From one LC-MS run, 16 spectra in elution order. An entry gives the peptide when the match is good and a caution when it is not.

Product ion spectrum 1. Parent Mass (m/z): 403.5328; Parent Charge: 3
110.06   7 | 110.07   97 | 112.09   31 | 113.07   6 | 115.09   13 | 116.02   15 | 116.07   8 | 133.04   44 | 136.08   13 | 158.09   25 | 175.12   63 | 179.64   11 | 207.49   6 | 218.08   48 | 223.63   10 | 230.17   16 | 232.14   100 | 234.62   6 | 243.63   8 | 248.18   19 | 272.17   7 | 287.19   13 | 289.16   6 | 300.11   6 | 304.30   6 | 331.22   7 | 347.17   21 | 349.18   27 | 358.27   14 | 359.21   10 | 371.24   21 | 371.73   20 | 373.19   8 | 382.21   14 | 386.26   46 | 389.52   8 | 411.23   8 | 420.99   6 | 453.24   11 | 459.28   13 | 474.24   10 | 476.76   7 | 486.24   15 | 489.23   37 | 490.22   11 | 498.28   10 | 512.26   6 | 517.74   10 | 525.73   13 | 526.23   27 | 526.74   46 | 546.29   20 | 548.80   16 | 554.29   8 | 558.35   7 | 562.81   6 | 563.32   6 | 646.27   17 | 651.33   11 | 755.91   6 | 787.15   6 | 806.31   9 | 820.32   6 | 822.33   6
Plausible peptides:
#1 (+229.16)-GVC(+57.02)C(+57.02)RDGR [90%]
Modifications: a TMT 6/10/11-plex tag on the N-terminus, carbamidomethylation on C3 and carbamidomethylation on C4 | Chemical formula: C43[13C]4H82N17[15N]O15S2 | Error: +1.0 ppm | Protein match: Progranulin (Grn, P23785) | Species: Rattus norvegicus
Fragment annotation: 112.09 Imm-R-NH3, 133.04 Imm-C(cam), 158.09 y1-NH3, 175.12 y1, 230.17 cleaved tag, 232.14 y2, 243.63 y4-NH3²⁺, 287.19 b1, 347.17 y3, 358.27 a2, 386.26 b2, 486.24 y4-NH3, 489.23 b6²⁺, 517.74 b7²⁺, 546.29 b3, 646.27 y5-NH3, 806.31 y6-NH3

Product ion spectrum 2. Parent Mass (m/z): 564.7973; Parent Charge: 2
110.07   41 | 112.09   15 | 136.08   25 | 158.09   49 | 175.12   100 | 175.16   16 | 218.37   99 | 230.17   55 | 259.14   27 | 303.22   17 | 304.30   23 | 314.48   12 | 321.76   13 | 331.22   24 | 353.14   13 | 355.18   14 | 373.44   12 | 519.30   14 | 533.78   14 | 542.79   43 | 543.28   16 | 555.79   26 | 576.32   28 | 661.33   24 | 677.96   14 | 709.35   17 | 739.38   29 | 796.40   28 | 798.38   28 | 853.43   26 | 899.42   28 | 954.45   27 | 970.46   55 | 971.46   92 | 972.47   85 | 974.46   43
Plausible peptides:
#1 (+229.16)-TTSGYGGTR [90%]
Modifications: a TMT 6/10/11-plex tag on the N-terminus | Chemical formula: C44[13C]4H78N13[15N]O17 | Error: +2.4 ppm | Protein match: Store-operated calcium entry-associated regulatory factor (Saraf, Q6AYN2) | Species: Rattus norvegicus
Fragment annotation: 112.09 Imm-R-NH3, 136.08 Imm-Y, 158.09 y1-NH3, 175.12 y1, 230.17 cleaved tag, 259.14 y2-NH3, 303.22 a1, 331.22 b1, 519.30 b3, 555.79 parent-H2O²⁺, 576.32 b4, 739.38 b5, 796.40 b6, 798.38 y8, 853.43 b7

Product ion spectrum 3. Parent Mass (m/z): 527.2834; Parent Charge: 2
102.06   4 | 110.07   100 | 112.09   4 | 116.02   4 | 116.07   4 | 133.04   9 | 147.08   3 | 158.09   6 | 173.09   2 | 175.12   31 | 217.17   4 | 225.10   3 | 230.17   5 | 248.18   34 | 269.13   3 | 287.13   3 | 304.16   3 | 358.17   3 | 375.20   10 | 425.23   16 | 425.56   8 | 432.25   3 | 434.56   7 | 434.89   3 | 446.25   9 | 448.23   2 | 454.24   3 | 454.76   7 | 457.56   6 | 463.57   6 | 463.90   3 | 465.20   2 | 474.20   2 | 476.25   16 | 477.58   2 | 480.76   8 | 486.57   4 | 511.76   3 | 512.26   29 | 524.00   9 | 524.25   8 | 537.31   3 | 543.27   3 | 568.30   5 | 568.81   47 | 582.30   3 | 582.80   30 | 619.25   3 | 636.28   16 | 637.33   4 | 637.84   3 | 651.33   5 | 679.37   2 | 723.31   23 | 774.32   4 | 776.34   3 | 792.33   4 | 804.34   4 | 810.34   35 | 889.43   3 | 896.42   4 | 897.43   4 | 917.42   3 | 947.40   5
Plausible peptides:
#1 (+229.16)-AQSYAER [35%]
Fragment annotation: 102.06 Imm-E, 112.09 Imm-R-NH3, 158.09 y1-NH3, 175.12 y1, 230.17 cleaved tag, 287.13 y2-NH3, 304.16 y2, 358.17 y3-NH3, 375.20 y3, 679.37 b4

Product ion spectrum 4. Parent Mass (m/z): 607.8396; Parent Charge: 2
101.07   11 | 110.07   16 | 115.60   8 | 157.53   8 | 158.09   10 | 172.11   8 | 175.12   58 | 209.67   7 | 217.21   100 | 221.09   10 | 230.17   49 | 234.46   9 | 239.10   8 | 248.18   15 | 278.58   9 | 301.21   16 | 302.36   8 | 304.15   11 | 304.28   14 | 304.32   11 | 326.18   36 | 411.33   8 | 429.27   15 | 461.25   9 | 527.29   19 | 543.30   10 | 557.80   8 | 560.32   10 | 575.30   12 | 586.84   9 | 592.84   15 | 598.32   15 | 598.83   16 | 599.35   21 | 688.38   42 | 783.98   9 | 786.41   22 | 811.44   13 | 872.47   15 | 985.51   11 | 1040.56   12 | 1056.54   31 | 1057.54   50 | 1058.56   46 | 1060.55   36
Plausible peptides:
#1 (+229.16)-SSGVQPSPAR [80%]
Fragment annotation: 101.07 Imm-Q, 158.09 y1-NH3, 175.12 y1, 230.17 cleaved tag, 326.18 y3-NH3, 461.25 b3, 527.29 y5, 560.32 b4, 598.83 parent-H2O²⁺, 688.38 b5, 811.44 y8, 872.47 b7, 1040.56 b9

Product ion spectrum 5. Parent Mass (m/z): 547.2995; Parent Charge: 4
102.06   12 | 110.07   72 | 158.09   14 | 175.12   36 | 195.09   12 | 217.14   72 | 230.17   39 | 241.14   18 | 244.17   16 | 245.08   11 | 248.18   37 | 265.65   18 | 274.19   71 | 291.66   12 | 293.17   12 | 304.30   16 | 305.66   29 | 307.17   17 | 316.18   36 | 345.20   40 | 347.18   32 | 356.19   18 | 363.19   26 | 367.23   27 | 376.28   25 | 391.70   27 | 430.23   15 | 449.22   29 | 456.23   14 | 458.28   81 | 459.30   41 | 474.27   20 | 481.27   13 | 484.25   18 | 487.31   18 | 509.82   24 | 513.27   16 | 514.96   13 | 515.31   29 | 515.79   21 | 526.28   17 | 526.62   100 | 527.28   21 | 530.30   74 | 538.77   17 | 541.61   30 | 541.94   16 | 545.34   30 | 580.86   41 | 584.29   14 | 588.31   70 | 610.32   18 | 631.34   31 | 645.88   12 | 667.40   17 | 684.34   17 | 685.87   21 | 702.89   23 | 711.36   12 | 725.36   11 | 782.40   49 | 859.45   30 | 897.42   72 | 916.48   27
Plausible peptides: no peptide assigned

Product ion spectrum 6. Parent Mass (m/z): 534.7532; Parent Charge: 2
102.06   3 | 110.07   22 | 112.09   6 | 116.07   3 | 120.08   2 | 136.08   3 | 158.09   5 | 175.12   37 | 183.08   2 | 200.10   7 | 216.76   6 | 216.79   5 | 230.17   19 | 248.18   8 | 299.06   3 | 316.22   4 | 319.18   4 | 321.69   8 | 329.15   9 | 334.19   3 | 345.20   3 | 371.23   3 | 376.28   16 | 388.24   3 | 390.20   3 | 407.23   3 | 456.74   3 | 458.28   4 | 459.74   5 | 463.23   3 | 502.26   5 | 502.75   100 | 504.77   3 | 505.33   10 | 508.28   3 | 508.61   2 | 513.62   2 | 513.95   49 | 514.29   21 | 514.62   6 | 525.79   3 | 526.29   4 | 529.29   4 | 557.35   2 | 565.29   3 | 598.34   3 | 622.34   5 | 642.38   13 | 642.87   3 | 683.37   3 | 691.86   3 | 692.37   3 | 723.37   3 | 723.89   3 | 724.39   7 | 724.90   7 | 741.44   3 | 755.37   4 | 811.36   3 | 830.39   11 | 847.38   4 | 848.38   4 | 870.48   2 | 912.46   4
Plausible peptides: no peptide assigned

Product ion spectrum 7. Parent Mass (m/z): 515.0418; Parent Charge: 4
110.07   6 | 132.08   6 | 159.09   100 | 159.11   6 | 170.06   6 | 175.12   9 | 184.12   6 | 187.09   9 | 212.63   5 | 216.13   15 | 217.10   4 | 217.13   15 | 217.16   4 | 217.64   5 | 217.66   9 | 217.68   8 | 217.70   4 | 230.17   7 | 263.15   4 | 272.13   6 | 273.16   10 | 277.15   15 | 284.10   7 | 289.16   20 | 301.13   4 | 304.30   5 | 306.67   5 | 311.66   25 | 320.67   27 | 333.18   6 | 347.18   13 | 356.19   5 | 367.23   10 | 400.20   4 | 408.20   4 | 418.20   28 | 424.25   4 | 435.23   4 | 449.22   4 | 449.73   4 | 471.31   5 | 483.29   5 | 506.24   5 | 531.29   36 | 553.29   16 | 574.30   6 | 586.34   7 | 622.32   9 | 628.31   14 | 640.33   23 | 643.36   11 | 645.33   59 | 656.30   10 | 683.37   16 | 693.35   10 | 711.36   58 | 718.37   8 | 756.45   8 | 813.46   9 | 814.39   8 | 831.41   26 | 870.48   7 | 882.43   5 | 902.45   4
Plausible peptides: none found
Part of the spectrum fits: (+229.16)-HGESAWNLENR, 3+, precursor 514.59. Ions: 175.12 y1, 289.16 y2, 418.20 y3, 424.25 b2, 531.29 y4, 553.29 b3, 640.33 b4, 645.33 y5, 711.36 b5, 831.41 y6, 902.45 y7

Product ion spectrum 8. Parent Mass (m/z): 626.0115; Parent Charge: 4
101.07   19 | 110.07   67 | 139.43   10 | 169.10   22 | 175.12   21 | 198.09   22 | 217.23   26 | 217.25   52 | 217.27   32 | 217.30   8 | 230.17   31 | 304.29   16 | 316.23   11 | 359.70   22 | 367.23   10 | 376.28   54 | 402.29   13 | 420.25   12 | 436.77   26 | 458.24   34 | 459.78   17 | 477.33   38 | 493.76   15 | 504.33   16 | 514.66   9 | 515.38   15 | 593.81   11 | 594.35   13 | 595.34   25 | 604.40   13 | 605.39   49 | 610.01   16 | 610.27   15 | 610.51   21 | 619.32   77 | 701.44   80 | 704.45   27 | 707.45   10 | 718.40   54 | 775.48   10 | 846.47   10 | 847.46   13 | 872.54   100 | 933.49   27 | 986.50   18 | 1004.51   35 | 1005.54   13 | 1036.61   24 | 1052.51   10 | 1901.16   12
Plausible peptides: unidentified

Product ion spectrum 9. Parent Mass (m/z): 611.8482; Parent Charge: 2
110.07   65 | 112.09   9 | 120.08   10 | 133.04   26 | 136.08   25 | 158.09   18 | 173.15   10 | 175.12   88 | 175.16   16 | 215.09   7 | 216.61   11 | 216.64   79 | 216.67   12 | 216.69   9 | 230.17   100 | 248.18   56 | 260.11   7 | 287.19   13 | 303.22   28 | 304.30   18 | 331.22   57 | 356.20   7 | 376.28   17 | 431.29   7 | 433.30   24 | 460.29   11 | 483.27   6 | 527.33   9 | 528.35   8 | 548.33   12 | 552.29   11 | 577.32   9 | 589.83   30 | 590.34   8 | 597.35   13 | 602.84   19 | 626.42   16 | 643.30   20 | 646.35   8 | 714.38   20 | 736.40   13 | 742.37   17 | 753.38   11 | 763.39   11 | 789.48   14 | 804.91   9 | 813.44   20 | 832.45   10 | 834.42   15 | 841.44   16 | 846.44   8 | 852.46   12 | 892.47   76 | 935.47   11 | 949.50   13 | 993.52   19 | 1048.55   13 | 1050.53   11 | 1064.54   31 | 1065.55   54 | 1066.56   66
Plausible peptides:
#1 (+229.16)-TPVVYC(+57.02)VR [75%]
Fragment annotation: 112.09 Imm-R-NH3, 133.04 Imm-C(cam), 136.08 Imm-Y, 158.09 y1-NH3, 175.12 y1, 230.17 cleaved tag, 303.22 a1, 331.22 b1, 527.33 b3, 602.84 parent-H2O²⁺, 626.42 b4, 789.48 b5, 892.47 y7, 949.50 b6, 1048.55 b7

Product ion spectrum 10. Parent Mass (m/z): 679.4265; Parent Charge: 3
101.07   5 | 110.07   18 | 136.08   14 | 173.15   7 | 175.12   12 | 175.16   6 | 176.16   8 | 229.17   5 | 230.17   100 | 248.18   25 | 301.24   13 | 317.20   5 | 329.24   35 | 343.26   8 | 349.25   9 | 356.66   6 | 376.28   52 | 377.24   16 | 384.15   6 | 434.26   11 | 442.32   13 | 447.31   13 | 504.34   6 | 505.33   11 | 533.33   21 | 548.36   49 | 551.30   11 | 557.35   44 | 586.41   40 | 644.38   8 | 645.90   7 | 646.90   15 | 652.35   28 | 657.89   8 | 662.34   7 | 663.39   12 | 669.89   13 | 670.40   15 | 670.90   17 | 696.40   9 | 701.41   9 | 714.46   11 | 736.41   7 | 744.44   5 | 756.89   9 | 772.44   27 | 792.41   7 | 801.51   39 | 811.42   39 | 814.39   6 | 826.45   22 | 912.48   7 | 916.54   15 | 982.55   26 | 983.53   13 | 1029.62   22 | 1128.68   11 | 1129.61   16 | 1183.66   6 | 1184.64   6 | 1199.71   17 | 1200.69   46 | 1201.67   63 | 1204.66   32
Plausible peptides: no reliable match

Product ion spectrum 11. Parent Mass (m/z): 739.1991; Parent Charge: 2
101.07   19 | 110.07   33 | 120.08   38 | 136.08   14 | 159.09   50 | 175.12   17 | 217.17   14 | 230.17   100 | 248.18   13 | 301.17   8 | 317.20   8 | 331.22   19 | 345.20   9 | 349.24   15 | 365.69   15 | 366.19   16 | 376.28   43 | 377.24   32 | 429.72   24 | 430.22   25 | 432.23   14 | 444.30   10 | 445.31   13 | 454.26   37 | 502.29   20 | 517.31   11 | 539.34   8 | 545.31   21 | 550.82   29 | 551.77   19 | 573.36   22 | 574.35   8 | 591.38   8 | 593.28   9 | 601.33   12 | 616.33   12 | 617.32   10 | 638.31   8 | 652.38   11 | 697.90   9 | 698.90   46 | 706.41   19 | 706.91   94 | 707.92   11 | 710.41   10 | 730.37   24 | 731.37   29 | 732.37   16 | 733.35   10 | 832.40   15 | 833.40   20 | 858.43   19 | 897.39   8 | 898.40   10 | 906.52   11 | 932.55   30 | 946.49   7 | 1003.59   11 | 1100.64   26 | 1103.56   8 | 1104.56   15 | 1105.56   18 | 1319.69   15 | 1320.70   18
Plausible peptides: not identified

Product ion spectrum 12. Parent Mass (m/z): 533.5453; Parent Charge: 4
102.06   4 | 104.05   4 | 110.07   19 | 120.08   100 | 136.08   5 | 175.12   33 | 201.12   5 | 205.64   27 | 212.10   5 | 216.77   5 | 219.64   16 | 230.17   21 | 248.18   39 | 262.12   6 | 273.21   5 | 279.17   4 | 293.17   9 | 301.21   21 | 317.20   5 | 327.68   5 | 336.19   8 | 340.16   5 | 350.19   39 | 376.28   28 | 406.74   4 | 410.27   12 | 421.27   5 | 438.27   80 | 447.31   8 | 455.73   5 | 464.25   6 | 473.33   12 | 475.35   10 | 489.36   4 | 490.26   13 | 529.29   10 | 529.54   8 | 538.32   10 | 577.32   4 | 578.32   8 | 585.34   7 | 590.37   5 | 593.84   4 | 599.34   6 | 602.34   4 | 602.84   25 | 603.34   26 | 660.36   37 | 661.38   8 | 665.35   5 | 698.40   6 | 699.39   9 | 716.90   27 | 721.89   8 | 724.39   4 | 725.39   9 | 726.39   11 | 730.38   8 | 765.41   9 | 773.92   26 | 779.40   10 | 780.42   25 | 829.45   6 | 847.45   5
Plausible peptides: not identified

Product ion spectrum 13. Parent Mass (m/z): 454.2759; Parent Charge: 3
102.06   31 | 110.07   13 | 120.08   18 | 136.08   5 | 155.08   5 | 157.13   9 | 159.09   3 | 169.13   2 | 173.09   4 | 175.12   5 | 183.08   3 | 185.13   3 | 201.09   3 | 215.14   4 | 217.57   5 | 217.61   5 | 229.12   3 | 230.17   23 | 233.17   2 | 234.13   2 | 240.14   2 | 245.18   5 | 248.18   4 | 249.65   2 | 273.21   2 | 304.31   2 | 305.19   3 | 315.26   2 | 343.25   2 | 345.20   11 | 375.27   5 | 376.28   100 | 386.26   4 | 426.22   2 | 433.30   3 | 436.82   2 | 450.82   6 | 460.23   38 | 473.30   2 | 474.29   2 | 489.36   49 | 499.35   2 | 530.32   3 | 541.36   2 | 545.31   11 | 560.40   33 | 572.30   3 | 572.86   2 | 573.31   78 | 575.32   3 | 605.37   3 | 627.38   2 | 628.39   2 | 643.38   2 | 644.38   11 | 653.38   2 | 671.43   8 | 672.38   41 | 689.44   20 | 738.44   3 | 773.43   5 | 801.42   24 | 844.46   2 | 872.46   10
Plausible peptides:
#1 (+229.16)-IEAEEAIK(+229.16) [70%]
Fragment annotation: 102.06 Imm-E, 157.13 int(AI-CO), 173.09 int(EA-CO), 183.08 int(EA-H2O), 185.13 int(AI), 201.09 int(EA), 230.17 cleaved tag, 245.18 y2²⁺, 315.26 a1, 343.25 b1, 376.28 y1, 489.36 y2, 560.40 y3, 644.38 a4, 671.43 y4-H2O, 672.38 b4, 689.44 y4, 773.43 a5, 801.42 b5, 844.46 a6, 872.46 b6

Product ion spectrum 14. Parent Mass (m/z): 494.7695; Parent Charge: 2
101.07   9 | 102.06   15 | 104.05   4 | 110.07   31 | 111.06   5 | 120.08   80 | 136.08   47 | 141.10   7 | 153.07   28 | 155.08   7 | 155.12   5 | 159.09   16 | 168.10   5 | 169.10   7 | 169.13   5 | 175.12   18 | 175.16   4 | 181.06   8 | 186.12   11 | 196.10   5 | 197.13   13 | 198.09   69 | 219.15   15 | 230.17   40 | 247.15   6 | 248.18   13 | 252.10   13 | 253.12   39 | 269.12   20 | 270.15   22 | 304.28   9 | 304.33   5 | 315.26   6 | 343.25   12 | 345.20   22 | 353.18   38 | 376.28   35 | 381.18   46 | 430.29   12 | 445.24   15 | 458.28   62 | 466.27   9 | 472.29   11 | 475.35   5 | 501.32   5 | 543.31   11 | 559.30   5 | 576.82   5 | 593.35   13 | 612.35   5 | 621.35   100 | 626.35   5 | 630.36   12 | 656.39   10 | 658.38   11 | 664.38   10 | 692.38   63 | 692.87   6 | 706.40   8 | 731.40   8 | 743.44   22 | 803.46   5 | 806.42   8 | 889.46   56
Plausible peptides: unidentified

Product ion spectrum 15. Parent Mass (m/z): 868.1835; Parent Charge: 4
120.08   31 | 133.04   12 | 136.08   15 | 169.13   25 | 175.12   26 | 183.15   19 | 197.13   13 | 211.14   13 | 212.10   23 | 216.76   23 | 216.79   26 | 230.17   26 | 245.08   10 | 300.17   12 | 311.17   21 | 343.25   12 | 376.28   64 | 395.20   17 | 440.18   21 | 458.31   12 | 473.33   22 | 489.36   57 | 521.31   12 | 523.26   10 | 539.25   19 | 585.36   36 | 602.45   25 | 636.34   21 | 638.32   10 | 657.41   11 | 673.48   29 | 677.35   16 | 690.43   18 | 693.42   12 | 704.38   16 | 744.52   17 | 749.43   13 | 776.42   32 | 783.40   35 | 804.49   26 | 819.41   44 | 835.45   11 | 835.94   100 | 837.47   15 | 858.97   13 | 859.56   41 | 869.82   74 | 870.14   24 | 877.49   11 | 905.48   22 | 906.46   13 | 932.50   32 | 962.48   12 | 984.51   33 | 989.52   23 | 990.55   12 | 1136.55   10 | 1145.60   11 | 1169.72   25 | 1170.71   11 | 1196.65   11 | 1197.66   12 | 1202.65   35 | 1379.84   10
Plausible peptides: none found
Part of the spectrum fits: (+229.16)-TMLEDLGM(+15.99)DDEGDDDPVPLPNVNAAILK(+229.16), 4+, precursor 868.69. Ions: 376.28 y1, 489.36 y2, 602.45 y3, 673.48 y4, 704.38 b4, 744.52 y5, 819.41 b5, 989.52 b7, 1136.55 b8

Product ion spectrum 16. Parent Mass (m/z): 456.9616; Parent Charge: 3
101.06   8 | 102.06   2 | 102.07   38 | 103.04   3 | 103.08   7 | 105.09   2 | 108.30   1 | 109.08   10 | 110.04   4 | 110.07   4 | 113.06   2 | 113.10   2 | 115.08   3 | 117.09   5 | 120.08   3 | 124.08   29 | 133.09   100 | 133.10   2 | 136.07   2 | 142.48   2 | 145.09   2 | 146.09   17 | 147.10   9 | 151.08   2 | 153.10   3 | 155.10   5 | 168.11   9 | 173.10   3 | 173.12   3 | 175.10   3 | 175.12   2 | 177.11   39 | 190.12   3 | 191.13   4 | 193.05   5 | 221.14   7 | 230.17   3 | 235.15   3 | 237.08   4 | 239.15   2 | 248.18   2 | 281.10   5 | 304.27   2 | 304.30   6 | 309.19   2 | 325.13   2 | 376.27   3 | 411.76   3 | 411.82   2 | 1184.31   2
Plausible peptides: no confident match

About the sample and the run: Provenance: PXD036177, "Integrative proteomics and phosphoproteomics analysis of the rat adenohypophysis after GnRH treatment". The sample comes from Rattus norvegicus. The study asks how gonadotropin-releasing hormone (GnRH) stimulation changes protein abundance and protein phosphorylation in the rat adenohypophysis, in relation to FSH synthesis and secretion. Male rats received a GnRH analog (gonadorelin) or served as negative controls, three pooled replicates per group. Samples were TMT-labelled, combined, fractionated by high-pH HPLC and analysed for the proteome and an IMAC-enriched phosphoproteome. Conditions of this sample: material: adenohypophysis; multiplexed conditions: negative control and GnRH (gonadorelin) treated. The sample was digested using trypsin. Spectra from Q Exactive HF, fragmentation method HCD.